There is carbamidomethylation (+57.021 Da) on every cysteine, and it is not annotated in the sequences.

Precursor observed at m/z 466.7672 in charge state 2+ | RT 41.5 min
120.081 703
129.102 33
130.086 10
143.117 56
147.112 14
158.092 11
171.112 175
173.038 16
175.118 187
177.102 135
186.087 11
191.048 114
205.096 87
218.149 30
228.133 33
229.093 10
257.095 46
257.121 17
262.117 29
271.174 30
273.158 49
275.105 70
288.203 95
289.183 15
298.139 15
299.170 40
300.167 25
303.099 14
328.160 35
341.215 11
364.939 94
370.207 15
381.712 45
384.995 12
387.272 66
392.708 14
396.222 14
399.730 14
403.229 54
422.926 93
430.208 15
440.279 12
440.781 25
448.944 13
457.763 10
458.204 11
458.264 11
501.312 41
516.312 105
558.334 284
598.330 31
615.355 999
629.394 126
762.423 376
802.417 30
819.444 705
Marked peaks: 175.118: y1, 288.203: y2, 387.272: y3, 501.312: y4, 558.334: y5, 615.355: y6, 762.423: y7, 381.712: y7²⁺, 819.444: y8, 171.112: b2, 158.092: y1-NH3, 271.174: y2-NH3, 598.330: y6-NH3, 802.417: y8-NH3, 300.167: b3-H2O, 143.117: a2, 457.763: precursor-H2O²⁺, 177.102: GF-CO internal, 205.096: GF internal, 229.093: GGN internal, 262.117: GFG internal, 328.160: GGNV internal, 120.081: immonium F, 458.264: precursor-H2O²⁺ 13C
Peptide: IGFGGNVIR
Chance of being right: 0.99
Matched intensity: 78%
Cleavages seen: 8 of 8
Protein's organism: Homo sapiens
Neutral mass: 931.520 Da
Residues the ladder does not order: none

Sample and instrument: Organism: Homo sapiens. Ion dissociation was performed by HCD.